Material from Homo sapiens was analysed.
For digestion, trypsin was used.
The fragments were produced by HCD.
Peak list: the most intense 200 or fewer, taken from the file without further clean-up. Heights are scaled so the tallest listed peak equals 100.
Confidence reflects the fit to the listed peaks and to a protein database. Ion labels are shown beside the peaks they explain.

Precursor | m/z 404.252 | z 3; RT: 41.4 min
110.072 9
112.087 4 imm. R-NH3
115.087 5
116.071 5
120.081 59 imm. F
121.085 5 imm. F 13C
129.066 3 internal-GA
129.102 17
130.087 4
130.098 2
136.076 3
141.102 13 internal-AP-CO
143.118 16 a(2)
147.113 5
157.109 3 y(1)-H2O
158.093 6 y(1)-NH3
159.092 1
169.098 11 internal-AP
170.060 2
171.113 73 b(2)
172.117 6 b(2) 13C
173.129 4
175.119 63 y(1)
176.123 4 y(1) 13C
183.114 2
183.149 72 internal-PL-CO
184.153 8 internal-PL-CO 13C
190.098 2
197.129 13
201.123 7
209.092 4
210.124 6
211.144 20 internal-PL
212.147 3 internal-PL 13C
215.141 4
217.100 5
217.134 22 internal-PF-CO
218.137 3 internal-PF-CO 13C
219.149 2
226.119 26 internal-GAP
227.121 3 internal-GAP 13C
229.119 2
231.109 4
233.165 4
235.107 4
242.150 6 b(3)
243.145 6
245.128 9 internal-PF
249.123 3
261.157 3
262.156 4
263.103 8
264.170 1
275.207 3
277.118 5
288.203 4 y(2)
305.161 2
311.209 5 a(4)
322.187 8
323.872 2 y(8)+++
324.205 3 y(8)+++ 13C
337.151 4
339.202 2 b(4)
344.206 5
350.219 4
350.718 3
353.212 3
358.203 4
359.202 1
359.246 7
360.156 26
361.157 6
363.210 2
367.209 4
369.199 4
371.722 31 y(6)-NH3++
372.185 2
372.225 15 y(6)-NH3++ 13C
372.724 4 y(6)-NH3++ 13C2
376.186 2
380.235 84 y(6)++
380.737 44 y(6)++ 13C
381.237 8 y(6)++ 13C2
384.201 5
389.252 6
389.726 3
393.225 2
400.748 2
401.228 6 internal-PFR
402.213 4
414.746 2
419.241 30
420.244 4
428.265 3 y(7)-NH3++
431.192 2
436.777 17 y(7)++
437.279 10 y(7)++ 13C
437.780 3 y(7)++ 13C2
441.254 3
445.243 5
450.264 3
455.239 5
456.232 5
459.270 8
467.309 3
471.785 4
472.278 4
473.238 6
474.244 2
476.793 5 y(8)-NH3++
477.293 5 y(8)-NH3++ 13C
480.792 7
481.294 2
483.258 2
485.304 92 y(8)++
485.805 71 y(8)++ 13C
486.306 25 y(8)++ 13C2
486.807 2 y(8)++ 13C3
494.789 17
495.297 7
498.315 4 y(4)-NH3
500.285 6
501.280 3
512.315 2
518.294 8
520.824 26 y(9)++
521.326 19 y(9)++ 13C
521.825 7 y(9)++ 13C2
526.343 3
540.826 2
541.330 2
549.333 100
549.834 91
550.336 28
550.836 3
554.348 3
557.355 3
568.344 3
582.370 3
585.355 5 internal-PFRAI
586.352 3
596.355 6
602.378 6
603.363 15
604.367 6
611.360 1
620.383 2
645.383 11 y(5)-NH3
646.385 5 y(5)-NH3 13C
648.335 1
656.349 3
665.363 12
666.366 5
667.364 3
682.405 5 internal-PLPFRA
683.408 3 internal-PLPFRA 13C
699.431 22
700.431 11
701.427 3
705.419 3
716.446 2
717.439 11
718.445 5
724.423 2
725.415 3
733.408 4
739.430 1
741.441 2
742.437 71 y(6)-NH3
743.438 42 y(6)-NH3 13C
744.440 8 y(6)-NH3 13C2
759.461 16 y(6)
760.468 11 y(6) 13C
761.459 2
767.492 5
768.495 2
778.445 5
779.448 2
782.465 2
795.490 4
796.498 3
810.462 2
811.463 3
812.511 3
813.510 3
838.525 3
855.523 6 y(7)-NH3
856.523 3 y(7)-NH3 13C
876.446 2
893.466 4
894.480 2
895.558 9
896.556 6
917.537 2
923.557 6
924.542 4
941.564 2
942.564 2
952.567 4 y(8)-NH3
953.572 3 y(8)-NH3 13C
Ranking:
- LGAPLPFRAIR (prob. 0.99)
Mods: none; Share of listed intensity explained: 57%; Bond coverage: 6 of 10; Observed mass: 1209.734 Da; Order taken from the database: L1-G2, P6-A9